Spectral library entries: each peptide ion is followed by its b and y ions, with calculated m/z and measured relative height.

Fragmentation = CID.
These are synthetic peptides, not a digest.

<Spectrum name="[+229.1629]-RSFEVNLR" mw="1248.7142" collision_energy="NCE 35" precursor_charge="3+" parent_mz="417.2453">
<Mz>175.1190 193.6393 201.6266 237.1553 251.1608 288.2030 310.6895 315.6821 375.2108 386.2713 389.2163 402.2459 424.7450 432.7323 473.3033 481.7665 501.3144 538.3085 630.3569 777.4254 848.4828 864.4574 962.5257</Mz>
<y>2300 1200 200 1000 100 2000 500 100 3799 500 800 4500 800 100 1200 10000 4399 3899 1100 600 100 200 500</y>
<assignment>"y1" "b1++" "y3++" "b2++" "y4++" "y2" "b3++" "y5++" "b4++" "b1" "y6++" "y3" "b5++" "y7++" "b2" "b6++" "y4" "b7++" "y5" "y6" "b5" "y7" "b6"</assignment>
</Spectrum>

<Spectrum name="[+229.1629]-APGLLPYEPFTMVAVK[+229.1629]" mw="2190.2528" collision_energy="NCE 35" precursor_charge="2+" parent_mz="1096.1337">
<Mz>376.2757 398.2601 455.2816 475.3441 546.3813 568.3656 645.4497 681.4497 755.9125 776.4902 778.5024 812.4545 877.5378 941.5658 946.0337 1024.6062 1070.6084 1121.6591 1250.7017 1314.7295 1413.7649 1415.7772 1510.8177 1546.8177 1623.9017 1645.8861 1716.9232 1736.9858 1794.0073 1815.9917 1891.0601</Mz>
<y>1100 100 1100 900 1600 3999 800 5898 500 600 100 300 600 600 4099 200 2800 5601 900 200 400 200 10000 300 1100 500 400 100 100 500 1700</y>
<assignment>"y1" "b2" "b3" "y2" "y3" "b4" "y4" "b5" "y11++" "y5" "b6" "y12++" "y6" "b7" "y15++" "y7" "b8" "y8" "y9" "b10" "y10" "b11" "y11" "b12" "y12" "b13" "b14" "y13" "y14" "b15" "y15"</assignment>
</Spectrum>

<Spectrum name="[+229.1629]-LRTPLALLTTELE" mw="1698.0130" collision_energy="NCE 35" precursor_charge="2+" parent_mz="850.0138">
<Mz>261.1445 343.2543 441.2921 491.2348 497.8342 499.3554 554.3762 592.2825 600.4031 604.9000 655.4239 678.8903 697.4558 705.3665 719.9452 776.4872 810.5399 818.4506 881.5770 994.6611 1099.6245 1107.7451 1208.7928 1309.8405 1356.7733 1438.8831</Mz>
<y>200 400 300 100 1000 300 1801 300 200 2100 1000 1000 800 1500 10000 6602 800 5400 1300 2000 200 1801 900 500 1100 700</y>
<assignment>"y2" "b1" "b6++" "y4" "b7++" "b2" "b8++" "y5" "b3" "b9++" "b10++" "y12++" "b4" "y6" "b11++" "b12++" "b5" "y7" "b6" "b7" "y10" "b8" "b9" "b10" "y12" "b11"</assignment>
</Spectrum>

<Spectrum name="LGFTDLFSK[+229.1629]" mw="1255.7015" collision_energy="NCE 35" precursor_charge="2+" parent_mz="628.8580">
<Mz>362.2338 376.2757 419.2289 419.7472 463.3078 470.2711 534.2559 543.8053 572.3160 610.3762 647.3399 723.4603 794.4083 838.4872 881.4404 939.5349</Mz>
<y>200 4399 400 200 8198 500 2600 700 700 10000 2200 1400 2900 1500 2100 900</y>
<assignment>"y4++" "y1" "b4" "y5++" "y2" "y6++" "b5" "y7++" "y8++" "y3" "b6" "y4" "b7" "y5" "b8" "y6"</assignment>
</Spectrum>

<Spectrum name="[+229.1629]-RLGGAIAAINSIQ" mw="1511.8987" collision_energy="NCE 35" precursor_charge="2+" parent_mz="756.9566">
<Mz>260.1605 347.1925 386.2713 399.2634 434.7820 461.2354 470.3005 499.3554 526.8425 556.3768 574.3195 583.8640 613.3983 627.3800 645.3566 683.9221 684.4354 716.3937 797.5195 829.4778 868.5566 900.5149 939.5937 957.5364 1014.5579 1052.6777 1166.7207 1253.7527 1366.8368</Mz>
<y>500 100 600 300 600 600 1400 500 1500 800 400 4299 1801 8398 300 10000 5400 1300 900 200 1200 200 1899 500 300 2100 900 1200 1300</y>
<assignment>"y2" "y3" "b1" "b6++" "b7++" "y4" "b8++" "b2" "b9++" "b3" "y5" "b10++" "b4" "b11++" "y6" "b12++" "b5" "y7" "b6" "y8" "b7" "y9" "b8" "y10" "y11" "b9" "b10" "b11" "b12"</assignment>
</Spectrum>

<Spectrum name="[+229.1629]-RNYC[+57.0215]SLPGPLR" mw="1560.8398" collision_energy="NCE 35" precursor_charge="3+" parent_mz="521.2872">
<Mz>175.1190 193.1315 250.6608 270.1686 288.2030 332.1924 370.2267 385.2558 386.2713 412.2078 442.2773 450.2420 455.7238 500.3142 531.7737 539.3300 560.7922 588.7952 589.3029 637.8293 652.4141 663.3776 694.3713 739.4461 899.4767 910.4402 1023.5243 1062.5400 1177.5985</Mz>
<y>1400 200 500 1200 100 400 100 700 300 900 2300 200 3799 10000 200 9302 500 500 7402 1200 1899 300 5898 1000 300 400 700 200 100</y>
<assignment>"y1" "y3++" "b2++" "y5++" "y2" "b3++" "y7++" "y3" "b1" "b4++" "y4" "y8++" "b5++" "b2" "y9++" "y5" "b7++" "y10++" "b8++" "b9++" "y6" "b3" "b10++" "y7" "y8" "b5" "b6" "y9" "b8"</assignment>
</Spectrum>

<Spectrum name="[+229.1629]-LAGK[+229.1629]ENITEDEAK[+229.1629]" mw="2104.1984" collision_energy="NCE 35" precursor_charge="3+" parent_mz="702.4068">
<Mz>343.2543 376.2757 414.2914 414.7890 447.3128 471.3128 479.3103 536.3318 574.8035 576.3555 592.8738 639.3248 643.3976 691.3824 707.9189 765.4324 817.9537 820.4250 828.5707 829.9537 846.4644 865.4723 881.9830 921.4727 957.6133 1034.5568 1148.5996 1184.7404 1277.6422</Mz>
<y>919 1327 1122 102 1938 306 1735 4592 612 4592 2142 204 2551 1531 408 10000 102 1327 306 2959 2245 1428 4082 2654 510 510 408 204 102</y>
<assignment>"b1" "y1" "b2" "b4++" "y2" "b3" "b5++" "b6++" "y8++" "y3" "b7++" "y9++" "b8++" "y4" "b9++" "b10++" "y10++" "y5" "b4" "b11++" "y11++" "b12++" "y12++" "y6" "b5" "y7" "y8" "b7" "y9"</assignment>
</Spectrum>

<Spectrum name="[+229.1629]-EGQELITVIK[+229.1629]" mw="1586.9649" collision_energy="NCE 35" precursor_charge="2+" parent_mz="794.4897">
<Mz>359.2128 376.2757 401.7836 416.2343 458.3257 489.3598 522.8469 544.2928 586.8762 588.4282 615.3870 673.3354 689.4759 802.5599 899.5035 915.6440 1000.5513 1044.6866 1099.6196 1172.7452 1212.7037 1229.7666</Mz>
<y>1613 9355 323 645 323 5645 484 2903 1129 3708 645 10000 8872 2742 7417 5161 4033 2581 4033 806 4678 3225</y>
<assignment>"b1" "y1" "y5++" "b2" "y6++" "y2" "y7++" "b3" "y8++" "y3" "y9++" "b4" "y4" "y5" "b6" "y6" "b7" "y7" "b8" "y8" "b9" "y9"</assignment>
</Spectrum>

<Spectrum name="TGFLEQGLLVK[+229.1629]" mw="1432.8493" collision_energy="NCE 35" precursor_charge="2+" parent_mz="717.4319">
<Mz>306.1448 376.2757 419.2289 443.7998 475.3441 508.3211 548.2715 564.8631 588.4282 638.3973 666.9081 676.3301 701.5123 733.3515 758.5338 846.4356 886.5923 959.5197 1015.6349 1058.5880 1128.7190 1275.7874</Mz>
<y>700 10000 400 300 8999 200 1000 300 7100 700 200 1700 1700 500 5601 3799 3501 3999 2100 5601 200 1300</y>
<assignment>"b3" "y1" "b4" "y6++" "y2" "y7++" "b5" "y8++" "y3" "y9++" "y10++" "b6" "y4" "b7" "y5" "b8" "y6" "b9" "y7" "b10" "y8" "y9"</assignment>
</Spectrum>

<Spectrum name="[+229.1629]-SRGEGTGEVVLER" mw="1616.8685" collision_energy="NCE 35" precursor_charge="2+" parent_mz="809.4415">
<Mz>304.1616 317.2022 372.7162 401.2269 417.2456 437.7326 473.3033 502.2539 516.3140 530.3248 544.7828 551.7881 573.2935 601.3223 615.3824 651.3441 657.8644 659.3674 716.3889 722.3857 744.4250 874.4580 902.4942 959.5156 1003.5006 1088.5582 1102.5690 1145.5797 1201.6375 1301.6808 1314.7214 1443.7640</Mz>
<y>1071 1250 179 357 1071 179 3035 3215 357 893 179 2856 1250 5356 6431 714 2856 6250 1786 7856 1608 714 893 9644 5537 1250 2322 5356 2142 179 1786 10000</y>
<assignment>"y2" "b1" "y6++" "y7++" "y3" "b7++" "b2" "b8++" "y4" "b3" "y10++" "b9++" "y11++" "b10++" "y5" "y12++" "b11++" "b4" "b5" "b12++" "y6" "b7" "y8" "y9" "b8" "y10" "b9" "y11" "b10" "y12" "b11" "b12"</assignment>
</Spectrum>

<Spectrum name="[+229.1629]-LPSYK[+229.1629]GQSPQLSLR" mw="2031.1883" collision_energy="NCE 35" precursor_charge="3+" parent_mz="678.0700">
<Mz>343.2543 375.2350 524.3338 527.3391 552.8445 616.3777 616.8738 660.3898 671.9039 713.4304 753.4355 772.9455 800.4625 829.4875 845.4779 873.0035 928.5211 929.5456 985.5425</Mz>
<y>1700 100 500 100 100 100 800 1300 600 500 200 900 200 800 10000 600 200 700 300</y>
<assignment>"b1" "y3" "b5++" "b3" "b6++" "y5" "b7++" "b8++" "y10++" "y6" "y11++" "b10++" "y7" "b11++" "y13++" "b12++" "y8" "b13++" "y9"</assignment>
</Spectrum>

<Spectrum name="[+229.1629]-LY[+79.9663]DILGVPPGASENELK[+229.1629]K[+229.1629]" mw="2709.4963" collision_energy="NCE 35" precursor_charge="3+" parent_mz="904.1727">
<Mz>343.2543 376.2757 423.8125 545.3552 653.3926 701.3109 717.4219 733.5336 765.9482 814.3950 846.6177 864.0088 892.5195 927.4790 949.0616 975.6603 984.5005 1005.6036 1083.5688 1089.7032 1168.1212 1277.6744 1305.7778 1433.8364 1530.8892 1627.9419</Mz>
<y>100 300 100 200 100 1000 400 200 500 10000 200 500 500 600 400 100 800 700 2700 100 100 200 100 100 100 200</y>
<assignment>"b1" "y1" "y3++" "y5++" "y7++" "b3" "y9++" "y2" "y10++" "b4" "y3" "y12++" "y13++" "b5" "y14++" "y4" "b6" "y15++" "b7" "y5" "b17++" "b9" "y7" "y9" "y10" "y11"</assignment>
</Spectrum>